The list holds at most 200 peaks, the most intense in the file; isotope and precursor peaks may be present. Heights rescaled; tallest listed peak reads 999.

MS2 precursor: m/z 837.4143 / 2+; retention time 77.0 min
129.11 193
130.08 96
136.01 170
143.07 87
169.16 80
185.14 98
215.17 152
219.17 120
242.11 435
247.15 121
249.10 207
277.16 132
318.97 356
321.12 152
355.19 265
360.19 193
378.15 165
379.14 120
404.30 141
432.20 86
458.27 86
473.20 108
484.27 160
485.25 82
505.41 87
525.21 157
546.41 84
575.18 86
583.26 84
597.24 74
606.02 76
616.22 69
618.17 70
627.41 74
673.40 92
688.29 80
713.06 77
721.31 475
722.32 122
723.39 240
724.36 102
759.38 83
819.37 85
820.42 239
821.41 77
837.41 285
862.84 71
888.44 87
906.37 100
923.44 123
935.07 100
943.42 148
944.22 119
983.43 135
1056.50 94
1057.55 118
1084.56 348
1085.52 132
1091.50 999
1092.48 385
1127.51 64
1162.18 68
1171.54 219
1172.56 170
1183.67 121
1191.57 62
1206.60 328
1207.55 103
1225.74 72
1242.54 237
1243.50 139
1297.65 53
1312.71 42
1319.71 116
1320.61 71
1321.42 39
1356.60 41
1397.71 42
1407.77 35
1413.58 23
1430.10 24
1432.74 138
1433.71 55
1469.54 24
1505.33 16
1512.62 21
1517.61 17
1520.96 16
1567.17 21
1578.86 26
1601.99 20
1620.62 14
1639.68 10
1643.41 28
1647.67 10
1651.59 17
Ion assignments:
321.12: y3 +SSK
484.27: y4 +Y
597.24: y5 +L
943.42: y8 +NMT
1056.50: y9 +I
1171.54: y10 +D
1242.54: y11 +A
318.97: b3 +FGN
432.20: b4 +L
618.17: b6 +AD
129.11: y1-H2O
136.01: imm Y
1243.50: y11 M+1
First choice: FGNLADINMTLYSSK
Reliability: 0.90
Modifications: none
Calculated mass: 1672.8131 Da
Precursor mass error: +0.6 ppm
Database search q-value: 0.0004
Neutral mass: 1672.814 Da
Order not fixed by the main ion series: F1-N3, N8-T10, S13-K15

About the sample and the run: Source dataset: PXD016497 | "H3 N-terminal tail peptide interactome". The sample comes from Xenopus laevis. Conditions of this sample: material: egg extract; extract: biotinylated H3.3 N-terminal tail peptide pull-down, streptavidin beads. Proteolytic enzyme: trypsin. Measured on Orbitrap Fusion (HCD). Expect fragment mass errors of up to 0.5 m/z.